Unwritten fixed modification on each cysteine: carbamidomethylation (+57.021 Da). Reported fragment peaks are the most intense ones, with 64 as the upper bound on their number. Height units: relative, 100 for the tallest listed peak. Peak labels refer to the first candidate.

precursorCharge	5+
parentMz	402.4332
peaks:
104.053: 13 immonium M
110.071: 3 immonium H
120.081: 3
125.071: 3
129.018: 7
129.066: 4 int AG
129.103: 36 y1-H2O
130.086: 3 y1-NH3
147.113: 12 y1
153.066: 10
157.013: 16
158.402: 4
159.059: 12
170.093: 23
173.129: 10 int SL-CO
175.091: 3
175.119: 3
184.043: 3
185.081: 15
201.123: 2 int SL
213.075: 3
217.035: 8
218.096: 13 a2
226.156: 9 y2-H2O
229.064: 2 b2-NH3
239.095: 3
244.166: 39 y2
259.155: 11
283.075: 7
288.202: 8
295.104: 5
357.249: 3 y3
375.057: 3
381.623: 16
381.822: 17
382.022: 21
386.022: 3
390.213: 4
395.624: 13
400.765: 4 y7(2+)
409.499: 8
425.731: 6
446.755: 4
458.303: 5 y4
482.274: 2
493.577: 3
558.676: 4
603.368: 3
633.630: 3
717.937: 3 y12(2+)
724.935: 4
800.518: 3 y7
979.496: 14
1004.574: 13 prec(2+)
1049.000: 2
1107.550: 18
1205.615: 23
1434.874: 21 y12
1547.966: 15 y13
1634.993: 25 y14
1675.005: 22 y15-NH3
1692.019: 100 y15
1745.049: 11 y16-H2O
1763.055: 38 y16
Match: NMAGSLVRHEIIKTTLPK
How sure: secure
Error: -0.1 ppm | Intensity explained: 56% | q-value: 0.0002 | Measured neutral mass: 2007.130 Da | Stretches of unproven order: N1-M2, V7-I11, I12-T14

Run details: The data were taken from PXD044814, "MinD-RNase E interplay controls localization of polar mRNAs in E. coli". Organism(s): Escherichia coli. Experimental condition: strain: chi1488 (minicell-producing); material: minicells (cell poles); extract: anti-GFP pull-down of MS2-GFP-bound RNA, on-bead tryptic digest. Enzyme: trypsin. Note that the instrument was Q Exactive Plus. Fragments with a clear isotope pattern were recalculated as singly charged ions.